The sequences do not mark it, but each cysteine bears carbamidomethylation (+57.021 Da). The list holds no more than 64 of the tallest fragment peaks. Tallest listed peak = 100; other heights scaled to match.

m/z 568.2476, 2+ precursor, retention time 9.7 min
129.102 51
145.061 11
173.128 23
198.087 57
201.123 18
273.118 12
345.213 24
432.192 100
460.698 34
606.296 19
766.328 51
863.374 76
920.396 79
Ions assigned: {"y(3)": 345.213, "y(5)": 606.296, "y(6)": 766.328, "y(7)": 863.374, "y(7)++": 432.192, "y(8)": 920.396, "y(8)++": 460.698, "b(2)": 145.061, "b(4)": 273.118, "y(1)-H2O": 129.102, "b(3)-H2O": 198.087}
Call: GSAGPCCTPTK (99%)
Chemical formula: C44H74N14O17S2
Mass error: +0.8 ppm
Matched intensity: 93%
Bonds covered: 6 of 10
Neutral mass: 1134.481 Da
Order taken from the database: G1-S2, C7-T8, P9-K11

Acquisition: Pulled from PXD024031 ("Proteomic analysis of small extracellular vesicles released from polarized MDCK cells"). Sample: Canis lupus familiaris. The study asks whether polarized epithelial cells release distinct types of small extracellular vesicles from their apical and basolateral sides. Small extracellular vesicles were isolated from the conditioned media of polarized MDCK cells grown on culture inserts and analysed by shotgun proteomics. Recorded for this sample: strain: MDCK; material: small extracellular vesicles (100,000 g pellet) from conditioned medium; medium: culture medium without fetal bovine serum. Digestion protease: trypsin. These spectra were measured on Q Exactive.